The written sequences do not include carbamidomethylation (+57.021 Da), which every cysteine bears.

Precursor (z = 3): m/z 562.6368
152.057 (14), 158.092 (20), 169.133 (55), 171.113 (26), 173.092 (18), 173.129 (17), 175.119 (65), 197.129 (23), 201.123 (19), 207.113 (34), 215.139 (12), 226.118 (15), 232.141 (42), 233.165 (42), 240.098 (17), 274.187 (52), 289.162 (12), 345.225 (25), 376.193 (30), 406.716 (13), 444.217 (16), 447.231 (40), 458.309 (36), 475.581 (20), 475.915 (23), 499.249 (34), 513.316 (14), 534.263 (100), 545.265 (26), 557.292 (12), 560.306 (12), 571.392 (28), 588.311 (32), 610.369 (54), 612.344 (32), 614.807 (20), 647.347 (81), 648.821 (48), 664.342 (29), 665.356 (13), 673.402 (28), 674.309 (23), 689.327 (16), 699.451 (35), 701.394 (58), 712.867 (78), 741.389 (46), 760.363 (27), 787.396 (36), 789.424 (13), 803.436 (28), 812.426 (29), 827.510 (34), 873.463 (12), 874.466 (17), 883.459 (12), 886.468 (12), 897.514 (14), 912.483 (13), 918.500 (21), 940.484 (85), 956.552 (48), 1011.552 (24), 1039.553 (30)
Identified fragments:
  158.092 y1-NH3
  175.119 y1
  232.141 y2
  289.162 y3
  376.193 y4
  406.716 b8++
  447.231 y5
  534.263 y6
  612.344 b6
  647.347 y7
  741.389 b7
  803.436 y9
  812.426 b8
  874.466 y10
  883.459 b9
  912.483 a10
  940.484 b10
  1011.552 a11
  1039.553 b11
Shortlist: {"ARLEAAEAAGVLSASGGR": 0.99}
Precursor mass error: +1.7 ppm; Bonds covered: 12 of 17; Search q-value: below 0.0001; Taxon: Ruegeria pomeroyi; Observed mass: 1684.889 Da

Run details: The study covers Alteromonas macleodii and Ruegeria pomeroyi DSS-3. Digestion protease: trypsin. The peptides were measured on Orbitrap Fusion.